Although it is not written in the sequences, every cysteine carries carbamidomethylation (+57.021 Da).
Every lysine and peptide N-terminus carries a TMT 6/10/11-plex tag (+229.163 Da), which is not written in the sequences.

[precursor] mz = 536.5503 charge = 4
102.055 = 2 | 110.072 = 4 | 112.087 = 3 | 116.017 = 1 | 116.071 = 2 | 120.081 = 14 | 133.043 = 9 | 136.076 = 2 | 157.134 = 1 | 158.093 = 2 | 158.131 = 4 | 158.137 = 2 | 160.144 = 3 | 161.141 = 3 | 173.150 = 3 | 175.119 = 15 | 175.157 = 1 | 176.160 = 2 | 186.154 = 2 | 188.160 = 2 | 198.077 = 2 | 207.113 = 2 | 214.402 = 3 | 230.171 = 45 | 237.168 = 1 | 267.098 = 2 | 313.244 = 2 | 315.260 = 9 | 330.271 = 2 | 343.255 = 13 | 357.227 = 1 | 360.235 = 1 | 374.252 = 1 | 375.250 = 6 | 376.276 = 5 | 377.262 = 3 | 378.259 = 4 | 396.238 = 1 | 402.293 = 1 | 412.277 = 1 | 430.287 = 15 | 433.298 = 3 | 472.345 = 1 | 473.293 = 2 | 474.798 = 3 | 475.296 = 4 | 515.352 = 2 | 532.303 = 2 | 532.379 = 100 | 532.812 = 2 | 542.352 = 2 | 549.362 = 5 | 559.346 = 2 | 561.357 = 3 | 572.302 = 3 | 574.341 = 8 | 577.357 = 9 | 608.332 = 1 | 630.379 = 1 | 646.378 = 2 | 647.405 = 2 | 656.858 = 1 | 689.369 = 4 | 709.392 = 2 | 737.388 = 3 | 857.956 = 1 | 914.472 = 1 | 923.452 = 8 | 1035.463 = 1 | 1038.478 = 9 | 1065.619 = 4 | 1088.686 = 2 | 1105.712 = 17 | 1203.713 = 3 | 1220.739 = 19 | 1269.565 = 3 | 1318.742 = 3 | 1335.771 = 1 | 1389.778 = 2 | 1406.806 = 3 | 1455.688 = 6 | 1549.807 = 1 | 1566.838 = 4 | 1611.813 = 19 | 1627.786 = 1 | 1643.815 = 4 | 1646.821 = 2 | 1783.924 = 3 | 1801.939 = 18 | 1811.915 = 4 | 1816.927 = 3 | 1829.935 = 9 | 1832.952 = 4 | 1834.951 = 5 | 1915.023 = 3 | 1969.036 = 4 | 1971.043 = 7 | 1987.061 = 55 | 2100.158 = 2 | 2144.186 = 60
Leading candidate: ISFCADDKTDKR
How sure: firm
Not ruled out: none
Theoretical neutral mass: 2142.1712 Da
Bond coverage: 10 of 11
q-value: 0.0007
Source protein: PTB domain-containing engulfment adapter protein 1 (GULP1, Q9UBP9)
Measured neutral mass: 2142.172 Da
Peak identities:
m/z 112.087: imm. R-NH3
m/z 120.081: imm. F
m/z 133.043: imm. C(cam)
m/z 158.093: y1-NH3+
m/z 175.119: y1+
m/z 230.171: cleaved tag
m/z 315.260: a1+
m/z 343.255: b1+
m/z 402.293: a2+
m/z 412.277: b2-H2O+
m/z 430.287: b2+
m/z 473.293: int. DK
m/z 515.352: y2-NH3+
m/z 532.379: y2+
m/z 549.362: a3+
m/z 559.346: b3-H2O+
m/z 574.341: int. DKT
m/z 577.357: b3+
m/z 630.379: y3-NH3+
m/z 647.405: y3+
m/z 689.369: b8-H2O++
m/z 709.392: a4+
m/z 737.388: b4+
m/z 923.452: b6+
m/z 1038.478: b7+
m/z 1088.686: y5-NH3+
m/z 1105.712: y5+
m/z 1203.713: y6-NH3+
m/z 1220.739: y6+
m/z 1318.742: y7-NH3+
m/z 1335.771: y7+
m/z 1389.778: y8-NH3+
m/z 1406.806: y8+
m/z 1549.807: y9-NH3+
m/z 1566.838: y9+
m/z 1611.813: b10+
m/z 1783.924: y11-NH3+

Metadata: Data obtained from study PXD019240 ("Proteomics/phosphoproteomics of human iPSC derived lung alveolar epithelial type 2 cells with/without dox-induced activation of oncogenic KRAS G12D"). The biological material was derived from Homo sapiens. Tryptic digestion, TMT 10-plex labelling of eight samples, pooling, basic reversed-phase HPLC into 12 fractions; each fraction analysed directly for proteome and after phosphopeptide enrichment; HCD on Q Exactive HF-X; MaxQuant/Andromeda peak lists. Recorded for this sample: strain: iPSC line with NKX2-1 GFP and SFTPC tdTomato reporters; material: iPSC-derived alveolar epithelial type 2 cells; genotype: doxycycline-inducible KRAS G12D in AAVS1; extract: whole proteome; tmt mix: doxycycline vs vehicle. Proteins were proteolysed with trypsin. These spectra were measured on Q Exactive HF-X. Fragments with a clear isotope pattern were recalculated as singly charged ions.